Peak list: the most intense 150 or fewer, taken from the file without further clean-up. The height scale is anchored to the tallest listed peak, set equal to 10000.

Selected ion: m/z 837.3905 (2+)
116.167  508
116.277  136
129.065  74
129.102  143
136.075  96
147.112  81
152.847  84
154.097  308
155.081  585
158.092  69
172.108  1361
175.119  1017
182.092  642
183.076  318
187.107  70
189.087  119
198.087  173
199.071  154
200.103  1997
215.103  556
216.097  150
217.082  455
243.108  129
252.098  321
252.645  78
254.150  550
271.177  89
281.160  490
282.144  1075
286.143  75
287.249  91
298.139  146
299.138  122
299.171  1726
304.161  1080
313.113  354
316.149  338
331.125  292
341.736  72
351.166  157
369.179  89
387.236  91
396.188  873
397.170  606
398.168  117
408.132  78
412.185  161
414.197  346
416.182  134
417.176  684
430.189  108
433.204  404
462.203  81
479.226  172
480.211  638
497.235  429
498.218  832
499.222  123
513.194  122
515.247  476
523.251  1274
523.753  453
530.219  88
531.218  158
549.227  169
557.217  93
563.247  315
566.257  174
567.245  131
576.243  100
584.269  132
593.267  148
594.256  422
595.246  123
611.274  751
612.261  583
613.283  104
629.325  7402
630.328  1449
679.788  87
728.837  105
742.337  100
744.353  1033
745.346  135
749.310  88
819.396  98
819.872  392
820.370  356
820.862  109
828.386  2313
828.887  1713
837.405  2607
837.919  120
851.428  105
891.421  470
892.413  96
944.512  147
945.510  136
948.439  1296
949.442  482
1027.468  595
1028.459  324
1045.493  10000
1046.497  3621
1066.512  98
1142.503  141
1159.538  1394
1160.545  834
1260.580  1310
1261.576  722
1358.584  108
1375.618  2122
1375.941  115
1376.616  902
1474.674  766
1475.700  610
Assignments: 175.119 -> y1 +R; 304.161 -> y2 +E; 433.204 -> y3 +E; 629.325 -> y5 +PV; 744.353 -> y6 +D; 891.421 -> y7 +F; 948.439 -> y8 +G; 1045.493 -> y9 +P; 523.251 -> y9++; 1159.538 -> y10 +N; 1260.580 -> y11 +T; 1375.618 -> y12 +D; 1474.674 -> y13 +V; 200.103 -> b2 +QA; 299.171 -> b3 +V; 414.197 -> b4 +D; 515.247 -> b5 +T; 1142.503 -> b11; 158.092 -> y1-NH3; 416.182 -> y3-NH3; 1358.584 -> y12-NH3; 728.837 -> y13-H2O++; 182.092 -> b2-H2O; 183.076 -> b2-NH3; 281.160 -> b3-H2O; 282.144 -> b3-NH3; 396.188 -> b4-H2O; 397.170 -> b4-NH3; 497.235 -> b5-H2O; 498.218 -> b5-NH3; 611.274 -> b6-H2O; 612.261 -> b6-NH3; 172.108 -> a2; 271.177 -> a3; 828.386 -> prec-H2O++; 155.081 -> int PG; 187.107 -> int VD-CO; 189.087 -> int DT-CO; 198.087 -> int TN-H2O; 199.071 -> int DT-H2O; 215.103 -> int VD; 216.097 -> int TN; 217.082 -> int DT; 298.139 -> int VDT-H2O; 313.113 -> int DTN-H2O; 316.149 -> int VDT; 331.125 -> int DTN; 417.176 -> int PGFD; 499.222 -> b5-NH3 isotope; 523.753 -> y9++ isotope; 630.328 -> y5 isotope; 828.887 -> prec-H2O++ isotope; 949.442 -> y8 isotope; 1046.497 -> y9 isotope; 1160.545 -> y10 isotope; 1261.576 -> y11 isotope; 1376.616 -> y12 isotope
Best hit: QAVDTNPGFDPVEER
Certainty: 99%
Close rivals: none close
PTMs: none
Molecular formula: C71H108N20O27
Precursor mass error: -1.7 ppm
Intensity explained: 82%
Bonds covered: 13 of 14
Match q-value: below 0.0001
Organism: Paracoccus denitrificans
Measured neutral mass: 1672.766 Da

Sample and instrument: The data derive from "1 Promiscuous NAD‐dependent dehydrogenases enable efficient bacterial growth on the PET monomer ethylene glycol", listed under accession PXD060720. The biological material was derived from Paracoccus denitrificans SD1. Recorded for this sample: material: cells. Proteolysis: trypsin. The fragmentation method was HCD, and the measurements were made on Orbitrap Exploris 480.